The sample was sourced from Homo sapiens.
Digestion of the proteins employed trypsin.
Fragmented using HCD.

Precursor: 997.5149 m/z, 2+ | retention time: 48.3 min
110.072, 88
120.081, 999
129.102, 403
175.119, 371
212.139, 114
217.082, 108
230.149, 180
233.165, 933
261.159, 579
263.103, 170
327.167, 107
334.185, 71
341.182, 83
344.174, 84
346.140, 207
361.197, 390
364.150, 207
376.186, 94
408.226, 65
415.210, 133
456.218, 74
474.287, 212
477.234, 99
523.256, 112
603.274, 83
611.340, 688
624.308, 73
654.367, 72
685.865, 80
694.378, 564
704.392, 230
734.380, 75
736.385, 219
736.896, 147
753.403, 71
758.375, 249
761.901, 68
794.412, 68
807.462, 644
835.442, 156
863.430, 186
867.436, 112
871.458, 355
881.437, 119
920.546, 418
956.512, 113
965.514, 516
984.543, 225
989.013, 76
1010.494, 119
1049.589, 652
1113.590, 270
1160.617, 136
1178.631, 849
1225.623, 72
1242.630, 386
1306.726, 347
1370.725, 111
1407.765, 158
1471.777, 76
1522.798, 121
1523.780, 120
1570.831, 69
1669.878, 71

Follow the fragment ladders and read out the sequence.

The neutral mass is 1993.015 Da for the 2+ precursor at m/z 997.5149.

We read the y series from the C-terminus, starting from water plus a proton (19.018):
y1 175.119: +156.101 = R
y2 361.197: +186.078 = W
y3 474.287: +113.090 = L/I
y4 611.340: +137.053 = H
y5 758.375: +147.035 = M(+15.99)
y6 871.458: +113.083 = L/I
y7 984.543: +113.085 = L/I
y8 1113.590: +129.047 = E
y9 1242.630: +129.040 = E
y10 1370.725: +128.095 = K
y11 1471.777: +101.052 = T
MH+ - last y ion: 522.25 = an open gap

For the b series, read from the N-terminus and start from a proton (1.007):
b2 261.159: +260.152 = a gap that fits F + L/I (order open)
b3 408.226: +147.067 = F
b4 523.256: +115.030 = D
b5 624.308: +101.052 = T
b7 881.437: +257.129 = a gap that fits A + W, or E + K, or R + T (order open)

Partial sequence: <gap 260.152>FDTKEELLM[Oxidation]HLWR. L = Leu or Ile.

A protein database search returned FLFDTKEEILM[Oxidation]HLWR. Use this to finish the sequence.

260.152: FL, 260.152 by calculation
The whole peptide comes to 1993.013 Da, against 1993.015 measured.

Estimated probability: 99%
Fragment annotation: 120.081 is imm. F | 233.165 is a2 | 1178.631 is y9-CH4SO | 611.340 is y4 | 1049.589 is y8-CH4SO | 807.462 is y6-CH4SO | 261.159 is b2 | 694.378 is y5-CH4SO | 965.514 is p-CH4SO^2 | 920.546 is y7-CH4SO | 361.197 is y2 | 1242.630 is y9 | 175.119 is y1 | 871.458 is y6 | 1306.726 is y10-CH4SO | 1113.590 is y8 | 758.375 is y5 | 704.392 is y11-CH4SO^2 | 984.543 is y7 | 736.385 is y11^2 | 474.287 is y3 | 346.140 is FDT-H2O internal | 364.150 is FDT internal | 863.430 is b7-H2O | 230.149 is TK internal | 263.103 is FD internal | 1407.765 is y11-CH4SO | 835.442 is y13-CH4SO^2 | 1522.798 is y12-CH4SO | 881.437 is b7 | 212.139 is TK-H2O internal | 523.256 is b4 | 867.436 is y13^2 | 1370.725 is y10 | 217.082 is DT internal | 477.234 is LFDT internal | 376.186 is LFD internal | 110.072 is imm. H | 344.174 is y2-NH3 | 685.865 is y10^2 | 1471.777 is y11 | 734.380 is b6-H2O | 624.308 is b5 | 1669.878 is y13-CH4SO | 408.226 is b3